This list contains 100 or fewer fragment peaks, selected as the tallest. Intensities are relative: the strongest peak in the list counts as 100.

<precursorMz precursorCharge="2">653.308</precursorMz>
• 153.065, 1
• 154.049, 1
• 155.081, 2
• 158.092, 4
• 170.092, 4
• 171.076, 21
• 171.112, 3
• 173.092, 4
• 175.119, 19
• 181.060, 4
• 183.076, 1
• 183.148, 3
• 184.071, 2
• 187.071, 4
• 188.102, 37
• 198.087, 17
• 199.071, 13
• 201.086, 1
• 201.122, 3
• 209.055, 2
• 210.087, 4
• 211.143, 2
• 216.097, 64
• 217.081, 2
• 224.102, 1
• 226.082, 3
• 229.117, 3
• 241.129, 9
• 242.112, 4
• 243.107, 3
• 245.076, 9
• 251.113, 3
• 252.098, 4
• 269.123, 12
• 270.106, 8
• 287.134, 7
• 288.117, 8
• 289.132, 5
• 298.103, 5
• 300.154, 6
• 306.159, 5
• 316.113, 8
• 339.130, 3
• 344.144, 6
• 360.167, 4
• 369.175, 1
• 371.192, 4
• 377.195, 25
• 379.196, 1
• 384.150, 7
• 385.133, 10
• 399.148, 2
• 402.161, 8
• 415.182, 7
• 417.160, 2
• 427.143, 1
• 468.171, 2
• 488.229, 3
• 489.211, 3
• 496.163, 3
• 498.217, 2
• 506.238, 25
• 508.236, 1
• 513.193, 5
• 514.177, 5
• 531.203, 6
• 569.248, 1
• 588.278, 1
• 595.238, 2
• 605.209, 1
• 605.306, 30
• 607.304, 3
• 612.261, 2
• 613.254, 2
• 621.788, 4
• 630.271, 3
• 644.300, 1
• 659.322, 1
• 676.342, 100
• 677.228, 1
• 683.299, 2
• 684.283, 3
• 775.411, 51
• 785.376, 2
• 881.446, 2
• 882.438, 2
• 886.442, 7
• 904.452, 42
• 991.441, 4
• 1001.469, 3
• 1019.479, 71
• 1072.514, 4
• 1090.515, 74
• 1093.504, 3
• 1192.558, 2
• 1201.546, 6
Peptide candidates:
1) NTADEVAVEAMR: firm
Molecular formula: C52H88N16O21S | Theoretical neutral mass: 1304.6031 Da | Intensity explained: 86% | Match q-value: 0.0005 | Residues whose order the peaks leave open: N1-T2
Marked peaks: y1 175.119, y2 306.159, y3 377.195, y4 506.238, y5 605.306, y6 676.342, y7 775.411, y8 904.452, y9 1019.479, y10 1090.515, b2 216.097, b3 287.134, b4 402.161, b5 531.203, b6 630.271, y1-NH3 158.092, y2-NH3 289.132, y3-NH3 360.167, y4-H2O 488.229, y4-NH3 489.211, y5-NH3 588.278, y6-NH3 659.322, y8-H2O 886.442, y9-H2O 1001.469, y10-H2O 1072.514, b2-H2O 198.087, b2-NH3 199.071, b3-H2O 269.123, b3-NH3 270.106, b4-H2O 384.150, b4-NH3 385.133, b5-H2O 513.193, b5-NH3 514.177, b6-H2O 612.261, b7-H2O 683.299, b7-NH3 684.283, a2 188.102, parent-H2O^2 644.300, TA-H2O internal 155.081, VA internal 171.112, TA internal 173.092, EA-H2O internal 183.076, AD internal 187.071, EA internal 201.086, EV-CO internal 201.122, DE-CO internal 217.081, EV internal 229.117, DE internal 245.076, TAD internal 288.117, ADE-H2O internal 298.103, EVA internal 300.154, ADE internal 316.113, DEV internal 344.144, AVEA internal 371.192, ADEV internal 415.182, TADE internal 417.160

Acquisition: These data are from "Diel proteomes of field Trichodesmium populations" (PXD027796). Conditions of this sample: organism: Trichodesmium; material: colonies of mixed morphology; setting: open ocean surface, subtropical Atlantic; extract: SDS protein extract, tryptic digest. The proteins were cleaved with trypsin. MS instrument: Q Exactive HF.